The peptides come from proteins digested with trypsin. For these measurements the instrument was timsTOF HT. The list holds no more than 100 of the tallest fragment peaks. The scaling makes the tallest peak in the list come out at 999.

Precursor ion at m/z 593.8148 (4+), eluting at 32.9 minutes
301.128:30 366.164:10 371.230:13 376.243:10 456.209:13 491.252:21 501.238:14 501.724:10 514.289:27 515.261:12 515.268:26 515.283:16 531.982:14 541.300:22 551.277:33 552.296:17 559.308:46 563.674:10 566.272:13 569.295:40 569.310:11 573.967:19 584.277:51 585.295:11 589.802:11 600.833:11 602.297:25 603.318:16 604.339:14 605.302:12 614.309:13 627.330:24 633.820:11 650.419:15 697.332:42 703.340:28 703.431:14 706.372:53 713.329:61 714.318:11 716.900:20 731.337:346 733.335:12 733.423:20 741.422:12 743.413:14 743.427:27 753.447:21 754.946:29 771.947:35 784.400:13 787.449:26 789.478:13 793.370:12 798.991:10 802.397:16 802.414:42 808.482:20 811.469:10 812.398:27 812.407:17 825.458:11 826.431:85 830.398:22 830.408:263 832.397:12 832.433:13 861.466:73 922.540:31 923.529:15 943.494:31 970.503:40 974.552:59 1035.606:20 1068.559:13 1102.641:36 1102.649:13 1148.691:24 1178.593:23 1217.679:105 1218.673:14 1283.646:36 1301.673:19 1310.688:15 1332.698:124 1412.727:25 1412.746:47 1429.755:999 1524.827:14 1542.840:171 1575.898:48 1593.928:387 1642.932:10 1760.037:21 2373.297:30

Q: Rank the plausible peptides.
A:
1. HYITSEVLPDDKIEKIEQSK (high, 99%)

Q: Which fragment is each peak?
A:
301.128	b2
371.230	internal KIE
456.209	internal PDDK
491.252	y4
515.261	b4
569.295	internal PDDKI
584.277	b5-H2O
600.833	y10-NH3^2
602.297	b5
604.339	y5
703.340	a6
706.372	y12-H2O^2
713.329	b6-H2O
731.337	b6
802.414	a7
812.398	b7-H2O
830.408	b7
861.466	y7
943.494	b8
974.552	y8
1102.649	y9
1217.679	y10
1218.673	y10 isotope
1332.698	y11
1412.727	y12-NH3
1429.755	y12
1524.827	y13-H2O
1542.840	y13

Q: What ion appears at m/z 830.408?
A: The ion b7 gives the peak at m/z 830.408; it corresponds to the first 7 residues (HYITSEV), charge 1+.

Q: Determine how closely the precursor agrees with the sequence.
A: Against the calculated m/z of 593.8141, the error is +1.3 ppm.